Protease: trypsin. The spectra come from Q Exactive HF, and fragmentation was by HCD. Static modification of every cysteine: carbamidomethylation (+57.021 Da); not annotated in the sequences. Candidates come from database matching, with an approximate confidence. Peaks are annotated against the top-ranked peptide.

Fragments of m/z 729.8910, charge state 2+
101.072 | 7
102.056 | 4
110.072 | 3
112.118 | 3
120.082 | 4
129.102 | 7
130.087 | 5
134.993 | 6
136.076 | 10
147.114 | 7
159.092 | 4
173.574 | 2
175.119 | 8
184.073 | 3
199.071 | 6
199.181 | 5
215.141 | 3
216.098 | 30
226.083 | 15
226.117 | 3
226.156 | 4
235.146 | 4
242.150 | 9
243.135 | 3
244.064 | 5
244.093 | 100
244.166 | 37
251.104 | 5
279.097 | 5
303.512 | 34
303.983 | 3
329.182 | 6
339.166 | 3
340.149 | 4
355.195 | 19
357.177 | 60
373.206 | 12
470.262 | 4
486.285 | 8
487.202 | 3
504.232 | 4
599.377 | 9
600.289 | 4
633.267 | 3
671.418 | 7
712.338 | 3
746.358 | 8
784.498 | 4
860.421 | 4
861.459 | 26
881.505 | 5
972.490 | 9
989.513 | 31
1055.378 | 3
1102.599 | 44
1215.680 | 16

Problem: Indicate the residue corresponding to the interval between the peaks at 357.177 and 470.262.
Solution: Observed difference: 113.085. Matching residue: leucine or isoleucine (L/I). Residue mass: 113.084.

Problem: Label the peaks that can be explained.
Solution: 147.114 (y1+ +K), 244.166 (y2+ +P), 373.206 (y3+ +E), 486.285 (y4+ +L), 599.377 (y5+ +L), 861.459 (y7+ +MM), 989.513 (y8+ +Q), 1102.599 (y9+ +L), 1215.680 (y10+ +I), 244.093 (b2+ +NE), 357.177 (b3+ +I), 470.262 (b4+ +L), 129.102 (y1-H2O+), 130.087 (y1-NH3+), 226.156 (y2-H2O+), 355.195 (y3-H2O+), 972.490 (y8-NH3+), 226.083 (b2-H2O+), 339.166 (b3-H2O+), 340.149 (b3-NH3+), 712.338 (b6-NH3+), 216.098 (a2+), 329.182 (a3+), 215.141 (int(EI-CO)), 242.150 (int(LQ)), 243.135 (int(EI)), 504.232 (int(LQMM)), 101.072 (imm. Q), 102.056 (imm. E)

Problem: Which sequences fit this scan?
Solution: NEILQMMLLEPK
Probability correct: 99%

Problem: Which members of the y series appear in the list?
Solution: y1, y2, y3, y4, y5, y7, y8, y9 and y10.

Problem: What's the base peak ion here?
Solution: m/z 244.093: b2+, the first 2 residues (NE), charge 1+.

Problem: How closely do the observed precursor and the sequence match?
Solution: The m/z calculates to 729.8884, so the error is +3.6 ppm.

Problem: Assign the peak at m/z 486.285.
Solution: m/z 486.285, ion y4+, the last 4 residues (LEPK), charge 1+.